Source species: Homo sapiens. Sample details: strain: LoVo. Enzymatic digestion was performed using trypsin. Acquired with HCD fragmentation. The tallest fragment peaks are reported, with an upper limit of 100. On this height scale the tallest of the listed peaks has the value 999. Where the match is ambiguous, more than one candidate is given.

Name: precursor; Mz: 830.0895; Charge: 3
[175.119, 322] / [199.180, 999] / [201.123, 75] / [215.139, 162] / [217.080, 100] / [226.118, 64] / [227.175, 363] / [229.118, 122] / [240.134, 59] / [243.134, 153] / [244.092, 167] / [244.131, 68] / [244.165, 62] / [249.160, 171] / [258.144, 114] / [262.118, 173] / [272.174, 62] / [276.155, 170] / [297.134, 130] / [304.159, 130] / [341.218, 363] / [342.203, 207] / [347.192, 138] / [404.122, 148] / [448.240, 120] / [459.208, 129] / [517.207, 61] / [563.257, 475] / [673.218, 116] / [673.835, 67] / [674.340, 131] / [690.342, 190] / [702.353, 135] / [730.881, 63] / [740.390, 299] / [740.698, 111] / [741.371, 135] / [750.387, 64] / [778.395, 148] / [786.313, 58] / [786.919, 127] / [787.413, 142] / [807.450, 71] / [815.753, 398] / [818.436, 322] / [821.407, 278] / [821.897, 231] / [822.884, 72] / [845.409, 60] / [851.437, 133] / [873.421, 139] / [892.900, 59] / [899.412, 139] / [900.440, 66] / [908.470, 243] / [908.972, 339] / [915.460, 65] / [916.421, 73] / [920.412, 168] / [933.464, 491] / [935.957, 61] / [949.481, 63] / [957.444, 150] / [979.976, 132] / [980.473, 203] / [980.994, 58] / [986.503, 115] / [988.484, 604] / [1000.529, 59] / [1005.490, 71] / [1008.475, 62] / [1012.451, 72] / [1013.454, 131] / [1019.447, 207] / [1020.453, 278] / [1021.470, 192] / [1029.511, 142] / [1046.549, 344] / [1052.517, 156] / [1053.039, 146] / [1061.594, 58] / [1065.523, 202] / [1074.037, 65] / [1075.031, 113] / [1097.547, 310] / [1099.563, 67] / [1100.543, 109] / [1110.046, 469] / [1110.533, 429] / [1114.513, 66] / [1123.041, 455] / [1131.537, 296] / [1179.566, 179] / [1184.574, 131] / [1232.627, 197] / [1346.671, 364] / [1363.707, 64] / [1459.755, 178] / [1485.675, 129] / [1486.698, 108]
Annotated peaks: 276.155 -> y2 +EK; 347.192 -> y3 +A; 448.240 -> y4 +T; 690.342 -> y6 +NQ; 818.436 -> y7 +K; 933.464 -> y8 +D; 1046.549 -> y9 +L; 1232.627 -> y10 +W; 1346.671 -> y11 +N; 673.835 -> y11++; 1459.755 -> y12 +I; 786.919 -> y13++ +I; 851.437 -> y14++ +E; 908.470 -> y15++ +N; 988.484 -> y16++ +C[+57.0215]; 1074.037 -> y17++ +K[+43.0058]; 1131.537 -> y18++ +D; 227.175 -> b2 +IL; 342.203 -> b3 +D; 916.421 -> b7; 1029.511 -> b8 +I; 778.395 -> b12++; 258.144 -> y2-H2O; 915.460 -> y8-H2O; 979.976 -> y16-NH3++; 1065.523 -> y17-NH3++; 1123.041 -> y18-NH3++; 1179.566 -> y19-NH3++; 199.180 -> a2; 201.123 -> int LD-CO; 215.139 -> int EI-CO; 229.118 -> int LD; 243.134 -> int EI; 244.092 -> int NE; 244.131 -> int DK; 341.218 -> int IIN; 404.122 -> int C[+57.0215]NE; 517.207 -> int C[+57.0215]NEI; 908.972 -> y15++ isotope; 980.473 -> y16-NH3++ isotope
Proposed peptide: ILDK[+43.0058]C[+57.0215]NEIINWLDKNQTAEK (about even); [+43.0058]-ILDKC[+57.0215]NEIINWLDKNQTAEK (less likely)
These differ only in where the modification sits.
Organism: Homo sapiens
Precursor neutral mass: 2487.247 Da